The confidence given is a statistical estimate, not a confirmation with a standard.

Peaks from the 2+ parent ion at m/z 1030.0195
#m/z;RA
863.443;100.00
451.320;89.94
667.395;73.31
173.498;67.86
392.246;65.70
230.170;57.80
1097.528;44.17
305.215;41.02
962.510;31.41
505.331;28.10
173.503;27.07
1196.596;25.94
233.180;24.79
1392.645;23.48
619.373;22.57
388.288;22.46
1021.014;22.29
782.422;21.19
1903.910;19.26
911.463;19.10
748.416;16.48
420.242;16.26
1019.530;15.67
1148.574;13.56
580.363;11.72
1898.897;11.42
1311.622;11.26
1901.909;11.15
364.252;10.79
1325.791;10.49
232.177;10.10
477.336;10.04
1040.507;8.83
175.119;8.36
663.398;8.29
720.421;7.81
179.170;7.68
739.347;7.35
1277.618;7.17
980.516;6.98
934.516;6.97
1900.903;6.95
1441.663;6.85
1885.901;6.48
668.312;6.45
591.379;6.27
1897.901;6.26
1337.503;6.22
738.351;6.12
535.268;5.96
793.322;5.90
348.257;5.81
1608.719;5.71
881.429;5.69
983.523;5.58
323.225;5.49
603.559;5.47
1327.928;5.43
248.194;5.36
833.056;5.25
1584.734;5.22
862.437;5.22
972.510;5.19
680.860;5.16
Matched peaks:
451.320: y1 +K[TMTpro]
580.363: y2 +E
667.395: y3 +S
782.422: y4 +D
911.463: y5 +E
1040.507: y6 +E
1097.528: y7 +G
1196.596: y8 +V
1311.622: y9 +D
392.246: b1 +[TMTpro]-S
505.331: b2 +L
619.373: b3 +N
748.416: b4 +E
863.443: b5 +D
962.510: b6 +V
1019.530: b7 +G
1148.574: b8 +E
1277.618: b9 +E
1392.645: b10 +D
1608.719: b12 +SE
364.252: a1
477.336: a2
591.379: a3
720.421: a4
934.516: a6
1021.014: parent-18^2
305.215: whole tag
Rank 1: [TMTpro]-SLNEDVGEEDSEK[TMTpro]
Confidence: near certain, 99%
Calculated monoisotopic mass: 2058.0250 Da
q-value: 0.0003
Protein match: Regulator of G-protein signaling 12 (Rgs12, O08774)
Protein positions: 879-891
Protein's organism: Rattus norvegicus
Neutral mass: 2058.024 Da
Stretches of unproven order: none

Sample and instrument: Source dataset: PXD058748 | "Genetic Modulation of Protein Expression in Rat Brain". Biological source: Rattus norvegicus. Recorded for this sample: material: whole brain. The sample was digested using trypsin. MS instrument: Orbitrap Fusion | fragmentation: HCD.